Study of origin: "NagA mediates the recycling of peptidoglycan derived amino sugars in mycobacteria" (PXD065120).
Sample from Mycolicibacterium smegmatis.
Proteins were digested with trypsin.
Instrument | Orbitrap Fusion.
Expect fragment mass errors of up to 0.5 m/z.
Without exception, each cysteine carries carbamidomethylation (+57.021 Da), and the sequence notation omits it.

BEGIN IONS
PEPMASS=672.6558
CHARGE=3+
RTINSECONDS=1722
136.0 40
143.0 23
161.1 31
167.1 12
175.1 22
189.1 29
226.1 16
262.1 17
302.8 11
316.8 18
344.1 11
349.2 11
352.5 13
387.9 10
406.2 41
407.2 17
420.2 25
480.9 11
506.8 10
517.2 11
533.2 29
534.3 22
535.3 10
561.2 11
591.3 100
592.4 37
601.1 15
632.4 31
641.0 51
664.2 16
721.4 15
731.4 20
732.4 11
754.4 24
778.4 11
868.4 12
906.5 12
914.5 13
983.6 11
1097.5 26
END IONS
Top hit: STPQGHIVVGGDNYGQGSSR, very strong, 99%
Mods: none
Formula: C83H130N28O31
Intensity explained: 54%
Source protein: Aconitate hydratase (MSMEI_1081, I7G321)
Residues: 524-543
Taxon: Mycolicibacterium smegmatis
Observed mass: 2014.946 Da
Residues whose order the peaks leave open: S1-T2, P3-I7, G10-D12, S19-R20
Fragment assignments:
y2 262.1
y3 349.2
y4 406.2
y5 534.3
y6 591.3
y7 754.4
y8 868.4
y11 1097.5
y18^2+ 914.5
b2 189.1
b7 721.4
a2 161.1
y1 or y3^2+ 175.1
y5-17 or b11^2+ 517.2
immonium Y 136.0
y5 M+1 535.3
y6 M+1 592.4